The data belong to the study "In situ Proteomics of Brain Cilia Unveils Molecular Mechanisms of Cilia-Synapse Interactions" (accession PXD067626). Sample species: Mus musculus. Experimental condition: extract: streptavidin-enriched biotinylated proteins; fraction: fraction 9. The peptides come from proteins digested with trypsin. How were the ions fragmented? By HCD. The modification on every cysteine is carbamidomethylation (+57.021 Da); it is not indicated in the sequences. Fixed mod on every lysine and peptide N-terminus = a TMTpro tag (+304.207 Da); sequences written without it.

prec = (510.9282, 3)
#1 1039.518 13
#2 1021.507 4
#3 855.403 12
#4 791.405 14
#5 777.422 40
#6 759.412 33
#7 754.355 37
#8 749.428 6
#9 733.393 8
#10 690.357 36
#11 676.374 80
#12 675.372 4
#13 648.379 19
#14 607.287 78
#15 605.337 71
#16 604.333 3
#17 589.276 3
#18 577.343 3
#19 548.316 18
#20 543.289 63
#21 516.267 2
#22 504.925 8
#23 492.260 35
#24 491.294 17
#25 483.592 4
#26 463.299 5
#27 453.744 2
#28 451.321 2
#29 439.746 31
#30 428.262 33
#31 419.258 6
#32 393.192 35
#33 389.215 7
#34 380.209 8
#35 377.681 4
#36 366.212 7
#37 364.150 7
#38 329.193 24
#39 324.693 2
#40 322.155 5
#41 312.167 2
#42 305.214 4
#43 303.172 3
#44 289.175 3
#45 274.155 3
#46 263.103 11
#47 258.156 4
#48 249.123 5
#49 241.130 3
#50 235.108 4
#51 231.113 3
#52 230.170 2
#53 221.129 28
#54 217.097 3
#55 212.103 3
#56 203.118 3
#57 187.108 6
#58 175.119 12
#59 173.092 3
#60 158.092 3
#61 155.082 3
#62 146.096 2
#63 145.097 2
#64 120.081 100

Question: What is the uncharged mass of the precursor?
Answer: 1529.763 Da [(m/z − 1.00728) × 3].

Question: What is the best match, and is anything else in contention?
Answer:
#1 WGGATFDVAM[+15.9949]R (firm, 99%)

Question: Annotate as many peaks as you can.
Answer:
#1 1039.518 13 b7
#2 1021.507 4 b7-H2O
#3 855.403 12 y7
#4 791.405 14 y7-CH4SO
#5 777.422 40 b5
#6 759.412 33 b5-H2O
#7 754.355 37 y6
#8 749.428 6 a5
#9 733.393 8 unassigned
#10 690.357 36 y6-CH4SO
#11 676.374 80 b4
#12 675.372 4 unassigned
#13 648.379 19 a4
#14 607.287 78 y5
#15 605.337 71 b3
#16 604.333 3 unassigned
#17 589.276 3 y5-H2O
#18 577.343 3 a3
#19 548.316 18 b2
#20 543.289 63 y5-CH4SO
#21 516.267 2 unassigned
#22 504.925 8 prec-H2O 3+
#23 492.260 35 y4
#24 491.294 17 b1
#25 483.592 4 unassigned
#26 463.299 5 a1
#27 453.744 2 unassigned
#28 451.321 2 unassigned
#29 439.746 31 unassigned
#30 428.262 33 y4-CH4SO
#31 419.258 6 unassigned
#32 393.192 35 y3
#33 389.215 7 unassigned
#34 380.209 8 unassigned
#35 377.681 4 y6 2+
#36 366.212 7 unassigned
#37 364.150 7 int. TFD
#38 329.193 24 y3-CH4SO
#39 324.693 2 unassigned
#40 322.155 5 y2
#41 312.167 2 unassigned
#42 305.214 4 whole tag
#43 303.172 3 unassigned
#44 289.175 3 unassigned
#45 274.155 3 unassigned
#46 263.103 11 int. FD
#47 258.156 4 y2-CH4SO
#48 249.123 5 int. TF
#49 241.130 3 unassigned
#50 235.108 4 int. FD-CO
#51 231.113 3 int. TF-H2O
#52 230.170 2 unassigned
#53 221.129 28 int. TF-CO
#54 217.097 3 unassigned
#55 212.103 3 unassigned
#56 203.118 3 unassigned
#57 187.108 6 unassigned
#58 175.119 12 y1
#59 173.092 3 int. AT
#60 158.092 3 y1-NH3
#61 155.082 3 int. AT-H2O
#62 146.096 2 unassigned
#63 145.097 2 int. AT-CO
#64 120.081 100 imm(F)

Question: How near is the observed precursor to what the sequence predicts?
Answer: Since the calculated m/z is 510.9280, the error works out to +0.4 ppm.

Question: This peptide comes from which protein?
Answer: Pyruvate carboxylase, mitochondrial (Pc, Q05920), residues 607 to 617 (not unique: other genes encoding it, 1).